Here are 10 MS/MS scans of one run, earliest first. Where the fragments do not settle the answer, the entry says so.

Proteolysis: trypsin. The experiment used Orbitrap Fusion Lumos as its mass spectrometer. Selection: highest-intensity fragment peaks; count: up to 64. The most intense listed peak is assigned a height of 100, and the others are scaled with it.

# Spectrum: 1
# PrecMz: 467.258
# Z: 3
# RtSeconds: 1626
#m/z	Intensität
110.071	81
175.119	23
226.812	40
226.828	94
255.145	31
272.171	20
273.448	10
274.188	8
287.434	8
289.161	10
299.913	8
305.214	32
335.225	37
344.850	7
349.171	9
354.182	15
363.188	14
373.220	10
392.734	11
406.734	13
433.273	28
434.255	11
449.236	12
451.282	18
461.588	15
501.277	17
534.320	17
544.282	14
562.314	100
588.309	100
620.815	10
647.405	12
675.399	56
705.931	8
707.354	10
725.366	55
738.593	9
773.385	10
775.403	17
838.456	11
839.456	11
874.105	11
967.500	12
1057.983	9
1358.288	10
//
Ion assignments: H immonium 110.071; y1+ 175.119; y2-NH3+ 255.145; y2+ 272.171; whole tag 305.214; y6-H2O++ 354.182; y6++ 363.188; y3+ 373.220; b4++ 406.734; b1+ 433.273; parent-NH3+++ 461.588; y4+ 501.277; a2+ 534.320; b2+ 562.314; y5+ 588.309; a3+ 647.405; b3+ 675.399; y6-H2O+ 707.354; y6+ 725.366; y7+ 838.456; y7+ isotope 839.456; y8+ 967.500
Putative IDs:
1) [TMTpro]-QQ[Deamidated]LHSQTPR (prob. 0.95)
Intensity explained: 64%
Bond coverage: 8 of 8
Stretches of unproven order: none

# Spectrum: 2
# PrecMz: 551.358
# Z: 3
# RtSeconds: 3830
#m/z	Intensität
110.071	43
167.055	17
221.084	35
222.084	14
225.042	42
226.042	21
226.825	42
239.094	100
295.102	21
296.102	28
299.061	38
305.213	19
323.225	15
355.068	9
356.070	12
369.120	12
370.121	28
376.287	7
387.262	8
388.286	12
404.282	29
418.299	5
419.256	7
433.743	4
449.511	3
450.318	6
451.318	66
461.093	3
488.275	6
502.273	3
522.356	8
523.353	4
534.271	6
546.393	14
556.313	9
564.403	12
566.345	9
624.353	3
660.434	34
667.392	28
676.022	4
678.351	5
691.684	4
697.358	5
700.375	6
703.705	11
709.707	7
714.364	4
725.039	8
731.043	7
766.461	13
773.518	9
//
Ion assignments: whole tag 305.213; b4++ 387.262; y1+ 451.318; b2+ 546.393; y2+ 566.345; b3+ 660.434; y3+ 667.392; y4+ 766.461; b4+ 773.518
Putative IDs:
1) K[TMTpro]LNLLVTDK[TMTpro] (prob. 0.95)
Intensity explained: 23%
Bond coverage: 7 of 8
Stretches of unproven order: K1-L2

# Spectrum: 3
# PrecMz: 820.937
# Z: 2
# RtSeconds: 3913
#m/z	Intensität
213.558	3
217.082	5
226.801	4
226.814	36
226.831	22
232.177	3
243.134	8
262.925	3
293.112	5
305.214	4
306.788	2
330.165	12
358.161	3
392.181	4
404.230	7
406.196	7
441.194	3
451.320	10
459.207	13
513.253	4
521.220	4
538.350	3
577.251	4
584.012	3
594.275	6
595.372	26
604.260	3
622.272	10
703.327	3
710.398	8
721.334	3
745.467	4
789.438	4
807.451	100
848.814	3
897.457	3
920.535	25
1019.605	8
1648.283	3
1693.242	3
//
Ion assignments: b2+ 217.082; internal LE 243.134; internal EY 293.112; whole tag 305.214; b3+ 330.165; internal DLE 358.161; internal EYV 392.181; internal LEY 406.196; b4-H2O+ 441.194; y1+ 451.320; b4+ 459.207; internal DLEY 521.220; y2+ 538.350; a5+ 594.275; y3+ 595.372; b5-H2O+ 604.260; b5+ 622.272; b6-H2O+ 703.327; y4+ 710.398; b6+ 721.334; y5-H2O+ 789.438; y5+ 807.451; y6+ 920.535; y7+ 1019.605
Putative IDs:
1) TDLEYVLPDGSK[TMTpro] (prob. 0.99)
Intensity explained: 72%
Bond coverage: 10 of 11
Stretches of unproven order: T1-D2

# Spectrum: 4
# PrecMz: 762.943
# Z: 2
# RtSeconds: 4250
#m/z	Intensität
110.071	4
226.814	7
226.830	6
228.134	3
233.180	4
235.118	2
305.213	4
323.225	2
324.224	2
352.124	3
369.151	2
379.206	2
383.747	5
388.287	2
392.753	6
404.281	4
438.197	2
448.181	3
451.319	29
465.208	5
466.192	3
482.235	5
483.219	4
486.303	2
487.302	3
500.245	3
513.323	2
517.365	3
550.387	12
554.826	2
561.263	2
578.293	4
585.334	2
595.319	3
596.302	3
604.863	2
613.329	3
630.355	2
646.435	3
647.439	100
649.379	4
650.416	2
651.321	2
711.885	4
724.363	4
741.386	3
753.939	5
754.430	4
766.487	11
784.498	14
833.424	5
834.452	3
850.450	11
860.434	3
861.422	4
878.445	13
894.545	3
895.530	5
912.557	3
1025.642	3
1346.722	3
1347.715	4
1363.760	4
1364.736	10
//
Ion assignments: H immonium 110.071; internal HP 235.118; whole tag 305.213; y4++ 392.753; y1+ 451.319; y2+ 550.387; y3+ 647.439; b4+ 741.386; parent-H2O++ 753.939; parent-NH3++ 754.430; y4-H2O+ 766.487; y4+ 784.498; a5+ 850.450; b5-H2O+ 860.434; b5+ 878.445
Putative IDs:
1) [TMTpro]-APH[Oxidation]DHPVK[TMTpro] (prob. 0.30)
2) [TMTpro]-AP[Oxidation]HDHPVK[TMTpro] (prob. 0.15)
3) something else (prob. 0.55)
These differ only in where the modification sits.

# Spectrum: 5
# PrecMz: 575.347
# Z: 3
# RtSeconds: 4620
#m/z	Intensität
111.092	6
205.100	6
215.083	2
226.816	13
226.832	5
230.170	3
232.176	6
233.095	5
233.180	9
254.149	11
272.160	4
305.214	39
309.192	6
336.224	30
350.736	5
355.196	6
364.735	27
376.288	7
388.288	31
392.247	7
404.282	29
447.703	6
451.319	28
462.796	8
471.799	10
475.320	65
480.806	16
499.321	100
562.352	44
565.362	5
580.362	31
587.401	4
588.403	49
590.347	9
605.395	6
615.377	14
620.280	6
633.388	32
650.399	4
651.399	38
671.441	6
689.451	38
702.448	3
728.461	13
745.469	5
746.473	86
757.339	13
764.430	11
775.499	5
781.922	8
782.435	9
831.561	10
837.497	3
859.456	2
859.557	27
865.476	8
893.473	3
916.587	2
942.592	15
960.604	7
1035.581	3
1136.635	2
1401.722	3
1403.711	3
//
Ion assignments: none made
Putative IDs: unassigned

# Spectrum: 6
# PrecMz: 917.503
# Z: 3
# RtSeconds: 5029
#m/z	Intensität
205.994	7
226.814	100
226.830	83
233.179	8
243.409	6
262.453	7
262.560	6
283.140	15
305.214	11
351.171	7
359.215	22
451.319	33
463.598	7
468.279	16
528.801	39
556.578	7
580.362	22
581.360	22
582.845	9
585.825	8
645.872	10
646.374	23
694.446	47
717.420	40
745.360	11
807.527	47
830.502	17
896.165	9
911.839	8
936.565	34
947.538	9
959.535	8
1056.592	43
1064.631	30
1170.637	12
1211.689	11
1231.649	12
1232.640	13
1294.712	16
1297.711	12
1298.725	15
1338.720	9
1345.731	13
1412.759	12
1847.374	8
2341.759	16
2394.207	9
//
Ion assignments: internal NPA 283.140; whole tag 305.214; y3++ 359.215; y1+ 451.319; b1+ 468.279; y6++ 528.801; y2+ 580.362; b2+ 581.360; y7++ 585.825; b3+ 694.446; y3+ 717.420; b4+ 807.527; y4+ 830.502; parent-NH3+++ 911.839; b5+ 936.565; y5+ 959.535; y6+ 1056.592; b6+ 1064.631; y7+ 1170.637; b7+ 1211.689; b8+ 1298.725; y9+ 1338.720; b9+ 1412.759
Putative IDs:
1) [TMTpro]-YLLLQ[Deamidated]QFSNPANPEIHEK[TMTpro] (prob. 0.98)
Intensity explained: 56%
Bond coverage: 16 of 17
Stretches of unproven order: P10-A11

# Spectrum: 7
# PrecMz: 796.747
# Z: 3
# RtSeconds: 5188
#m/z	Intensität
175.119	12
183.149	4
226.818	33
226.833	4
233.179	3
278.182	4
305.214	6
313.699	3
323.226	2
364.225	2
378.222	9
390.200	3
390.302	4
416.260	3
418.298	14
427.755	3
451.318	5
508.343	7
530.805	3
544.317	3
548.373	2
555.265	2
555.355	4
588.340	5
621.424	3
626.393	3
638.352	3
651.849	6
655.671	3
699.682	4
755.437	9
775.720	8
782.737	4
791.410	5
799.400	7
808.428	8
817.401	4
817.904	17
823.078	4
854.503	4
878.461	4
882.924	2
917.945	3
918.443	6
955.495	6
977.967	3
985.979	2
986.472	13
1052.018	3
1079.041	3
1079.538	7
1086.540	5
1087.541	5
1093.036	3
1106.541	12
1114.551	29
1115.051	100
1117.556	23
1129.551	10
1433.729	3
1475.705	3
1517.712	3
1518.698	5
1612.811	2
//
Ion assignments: y1+ 175.119; b2++ 278.182; whole tag 305.214; b3++ 313.699; b4++ 378.222; a1+ 390.302; y3+ 416.260; b1+ 418.298; b5++ 427.755; b2+ 555.355; y5+ 588.340; b3+ 626.393; b9++ 651.849; b4+ 755.437; y7-NH3+ 791.410; y7+ 808.428; y14++ 817.401; b5+ 854.503; y8+ 955.495; y17++ 985.979; y9+ 1086.540; y9+ isotope 1087.541; b10+ 1433.729; y13-NH3+ 1517.712
Putative IDs:
1) [TMTpro]-IHAEVPLSEMFGYATQLR with a sodium ion in place of a proton (+21.982 Da) (unlocalised) (prob. 0.90)

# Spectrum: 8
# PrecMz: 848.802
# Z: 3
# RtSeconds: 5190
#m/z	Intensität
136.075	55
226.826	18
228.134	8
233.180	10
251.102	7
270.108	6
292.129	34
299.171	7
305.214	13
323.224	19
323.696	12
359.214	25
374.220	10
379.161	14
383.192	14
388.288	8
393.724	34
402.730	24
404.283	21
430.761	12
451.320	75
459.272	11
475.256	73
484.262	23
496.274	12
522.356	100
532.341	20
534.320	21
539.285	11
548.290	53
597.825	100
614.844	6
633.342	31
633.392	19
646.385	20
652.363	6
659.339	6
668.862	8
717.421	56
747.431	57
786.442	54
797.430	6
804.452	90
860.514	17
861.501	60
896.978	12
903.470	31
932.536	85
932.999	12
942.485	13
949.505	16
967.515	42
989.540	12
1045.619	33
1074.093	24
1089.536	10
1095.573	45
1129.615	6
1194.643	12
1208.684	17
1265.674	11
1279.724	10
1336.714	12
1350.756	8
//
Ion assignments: Y immonium 136.075; internal QV 228.134; internal SY 251.102; internal YQ 292.129; internal QVA 299.171; whole tag 305.214; internal SYQ 379.161; b1+ 404.283; y1+ 451.320; y2+ 522.356; b2+ 532.341; b3+ 646.385; b4+ 717.421; b5-H2O+ 786.442; b5+ 804.452; y5+ 861.501; y6+ 932.536; b6-H2O+ 949.505; b6+ 967.515; y7+ 1045.619; b7+ 1095.573; b8+ 1194.643; y8+ 1208.684; b9+ 1265.674; y9+ 1279.724; b10+ 1336.714; y10+ 1350.756
Putative IDs:
1) [TMTpro]-VQNASYQVAAYLAD[Dehydrated]EIAK[TMTpro] (prob. 0.60)
2) [TMTpro]-VQNASYQVAAYLADE[Dehydrated]IAK[TMTpro] (prob. 0.30)
These differ only in where the modification sits.

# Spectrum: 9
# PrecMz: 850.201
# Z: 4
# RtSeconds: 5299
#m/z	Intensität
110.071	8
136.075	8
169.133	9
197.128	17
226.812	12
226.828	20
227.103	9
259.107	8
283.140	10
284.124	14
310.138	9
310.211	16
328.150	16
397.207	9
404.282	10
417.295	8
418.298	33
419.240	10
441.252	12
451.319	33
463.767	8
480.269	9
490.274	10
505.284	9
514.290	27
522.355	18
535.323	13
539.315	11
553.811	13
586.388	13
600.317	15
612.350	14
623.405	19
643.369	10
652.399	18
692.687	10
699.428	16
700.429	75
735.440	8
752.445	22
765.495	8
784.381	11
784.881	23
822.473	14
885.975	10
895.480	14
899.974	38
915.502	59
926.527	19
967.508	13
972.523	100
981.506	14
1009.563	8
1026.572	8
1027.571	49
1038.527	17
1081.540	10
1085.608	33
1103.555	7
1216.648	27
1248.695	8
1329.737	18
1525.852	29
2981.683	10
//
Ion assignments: Y immonium 136.075; y1+ 451.319; y2+ 522.355; b2+ 539.315; y3+ 623.405; b3+ 652.399; y4+ 752.445; b5+ 895.480; b7+ 1081.540
Putative IDs:
1) [TMTpro]-AYIN[Deamidated]QGESGENVLVEEIPADLVETAK[TMTpro] (prob. 0.55)
2) [TMTpro]-AYINQ[Deamidated]GESGENVLVEEIPADLVETAK[TMTpro] (prob. 0.35)
These differ only in where the modification sits.

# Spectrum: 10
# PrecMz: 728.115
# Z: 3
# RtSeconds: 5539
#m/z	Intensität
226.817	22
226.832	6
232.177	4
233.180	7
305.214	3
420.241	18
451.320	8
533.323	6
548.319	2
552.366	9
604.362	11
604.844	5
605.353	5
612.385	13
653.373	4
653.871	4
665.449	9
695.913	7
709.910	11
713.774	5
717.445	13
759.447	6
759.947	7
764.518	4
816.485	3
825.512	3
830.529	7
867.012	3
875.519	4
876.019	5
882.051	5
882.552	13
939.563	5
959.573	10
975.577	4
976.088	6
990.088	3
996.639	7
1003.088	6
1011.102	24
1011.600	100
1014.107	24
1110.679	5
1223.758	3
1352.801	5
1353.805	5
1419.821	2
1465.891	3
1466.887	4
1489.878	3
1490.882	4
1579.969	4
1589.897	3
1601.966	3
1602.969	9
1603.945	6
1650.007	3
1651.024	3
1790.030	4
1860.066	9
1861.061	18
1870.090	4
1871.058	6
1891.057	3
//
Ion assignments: none made
Putative IDs: no confident match